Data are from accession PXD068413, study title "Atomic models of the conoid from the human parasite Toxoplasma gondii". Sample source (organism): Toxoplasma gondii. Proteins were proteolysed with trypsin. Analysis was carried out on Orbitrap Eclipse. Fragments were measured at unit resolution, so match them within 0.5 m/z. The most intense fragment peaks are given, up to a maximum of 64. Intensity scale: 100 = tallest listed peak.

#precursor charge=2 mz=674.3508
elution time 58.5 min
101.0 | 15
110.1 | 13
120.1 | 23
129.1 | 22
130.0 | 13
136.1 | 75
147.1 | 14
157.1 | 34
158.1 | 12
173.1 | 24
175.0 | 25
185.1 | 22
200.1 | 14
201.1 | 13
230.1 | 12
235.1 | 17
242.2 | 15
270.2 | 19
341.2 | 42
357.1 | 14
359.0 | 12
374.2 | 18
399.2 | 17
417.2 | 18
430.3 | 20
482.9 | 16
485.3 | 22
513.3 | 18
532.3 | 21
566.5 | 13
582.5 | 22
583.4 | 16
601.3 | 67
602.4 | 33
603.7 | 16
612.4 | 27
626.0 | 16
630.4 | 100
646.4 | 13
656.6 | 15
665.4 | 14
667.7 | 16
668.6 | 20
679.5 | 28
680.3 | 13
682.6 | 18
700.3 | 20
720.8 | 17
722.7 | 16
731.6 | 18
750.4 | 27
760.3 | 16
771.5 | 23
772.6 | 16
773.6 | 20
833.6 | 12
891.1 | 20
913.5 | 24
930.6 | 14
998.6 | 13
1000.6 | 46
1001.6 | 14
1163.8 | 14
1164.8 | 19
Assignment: LAYSYAFAQSVK - firm
Chemical formula: C64H94N14O18 | Precursor mass error: -0.0 ppm | Bond coverage: 7 of 11 | Protein match: YagE family protein (TGME49_268630, A0A125YNR4) | Residues the ladder does not order: L1-A2, A8-V11
Annotated peaks: immonium Y at 136.1, y9 at 1000.6, a2 at 157.1, y6 at 679.5, y7 at 750.4, y8 at 913.5, immonium F at 120.1, y1-H2O at 129.1, b2 at 185.1, y10++ at 582.5, y5 at 532.3, b4-H2O at 417.2, y1 at 147.1, y9 iso1 at 1001.6, p-H2O++ at 665.4, y6 iso1 at 680.3